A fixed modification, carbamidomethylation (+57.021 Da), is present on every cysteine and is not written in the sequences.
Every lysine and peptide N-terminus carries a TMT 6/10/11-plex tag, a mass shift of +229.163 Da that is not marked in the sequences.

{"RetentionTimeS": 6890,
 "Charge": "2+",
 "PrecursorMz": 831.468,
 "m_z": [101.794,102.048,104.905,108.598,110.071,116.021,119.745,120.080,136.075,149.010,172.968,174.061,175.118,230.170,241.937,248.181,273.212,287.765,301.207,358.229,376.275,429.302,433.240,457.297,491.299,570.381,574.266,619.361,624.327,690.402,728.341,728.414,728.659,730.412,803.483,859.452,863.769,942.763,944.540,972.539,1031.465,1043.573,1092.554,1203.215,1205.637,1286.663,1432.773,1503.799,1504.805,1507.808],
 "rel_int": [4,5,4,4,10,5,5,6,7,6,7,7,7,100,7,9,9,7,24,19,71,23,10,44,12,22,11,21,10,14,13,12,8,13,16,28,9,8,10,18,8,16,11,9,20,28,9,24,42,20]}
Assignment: AGVLCELAQDK (confident)
PTMs: only the fixed ones
Molecular formula: C66[13C]8H126N16[15N]2O22S
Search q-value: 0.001
Assigned peaks:
m/z 230.170: tag ion
m/z 273.212: a1
m/z 301.207: b1
m/z 358.229: b2
m/z 376.275: y1
m/z 429.302: a3
m/z 457.297: b3
m/z 491.299: y2
m/z 570.381: b4
m/z 619.361: y3
m/z 690.402: y4
m/z 730.412: b5
m/z 803.483: y5
m/z 859.452: b6
m/z 944.540: a7
m/z 972.539: b7
m/z 1043.573: b8
m/z 1092.554: y7
m/z 1205.637: y8
m/z 1286.663: b10

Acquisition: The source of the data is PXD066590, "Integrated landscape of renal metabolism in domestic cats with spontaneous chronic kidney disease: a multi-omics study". Biological source: Felis catus. The study profiles metabolic reprogramming in the kidneys of domestic cats with spontaneous chronic kidney disease, comparing healthy controls, early-stage (IRIS 1/2) and late-stage (IRIS 3/4) CKD. Renal cortex and medulla proteomes were measured with TMT 6-plex multiplexing, with pooled reference channels in every set, alongside serum metabolomics and tissue RNA-seq. Sample details: material: kidney cortex. Cleavage enzyme: trypsin. Recorded on Orbitrap Fusion Lumos.